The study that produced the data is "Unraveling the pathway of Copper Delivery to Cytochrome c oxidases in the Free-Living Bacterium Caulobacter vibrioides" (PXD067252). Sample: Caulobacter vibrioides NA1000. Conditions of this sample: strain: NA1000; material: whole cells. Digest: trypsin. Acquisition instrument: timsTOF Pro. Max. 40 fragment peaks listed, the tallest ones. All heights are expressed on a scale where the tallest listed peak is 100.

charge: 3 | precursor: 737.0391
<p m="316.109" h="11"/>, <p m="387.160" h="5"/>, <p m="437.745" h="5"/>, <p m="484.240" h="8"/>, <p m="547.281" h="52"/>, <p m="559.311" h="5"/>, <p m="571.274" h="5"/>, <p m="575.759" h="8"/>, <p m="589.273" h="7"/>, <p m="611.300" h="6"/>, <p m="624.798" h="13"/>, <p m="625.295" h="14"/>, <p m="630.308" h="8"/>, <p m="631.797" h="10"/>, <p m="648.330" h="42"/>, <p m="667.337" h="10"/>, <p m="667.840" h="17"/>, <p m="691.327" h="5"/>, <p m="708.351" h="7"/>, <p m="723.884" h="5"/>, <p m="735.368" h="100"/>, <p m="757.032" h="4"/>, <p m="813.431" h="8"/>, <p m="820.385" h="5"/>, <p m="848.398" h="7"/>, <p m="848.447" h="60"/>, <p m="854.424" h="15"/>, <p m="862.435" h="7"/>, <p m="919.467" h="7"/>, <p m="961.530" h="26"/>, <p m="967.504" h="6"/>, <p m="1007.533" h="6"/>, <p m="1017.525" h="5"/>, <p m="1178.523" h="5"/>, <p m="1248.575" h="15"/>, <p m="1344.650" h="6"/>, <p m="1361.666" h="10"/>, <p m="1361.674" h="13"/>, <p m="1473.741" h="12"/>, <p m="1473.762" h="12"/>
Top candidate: VKVGEDAYGEEALISTGEVSR
Match confidence: fairly high, 90%
Monoisotopic mass: 2208.0910 Da; Error: +2.0 ppm; Bonds covered: 8 of 20; Protein match: Arginine N-succinyltransferase, beta chain (CCNA_01678, A0A0H3CA03); Protein positions: 277-297
Peaks accounted for:
y5 547.281
b11^2 589.273
b6-NH3 611.300
b12^2 624.798
b12^2 M+1 625.295
y6-H2O 630.308
y6 648.330
y7 735.368
y8 848.447
b8 862.435
b9 919.467
y9 961.530
b12 1248.575
b13-NH3 1344.650
b13 1361.666
Probable second peptide in the scan: SKELTTEIDNNIEQISSYK, 3+, precursor 738.04. Ions: y4 484.240, b5 559.311, y7 854.424, y8 967.504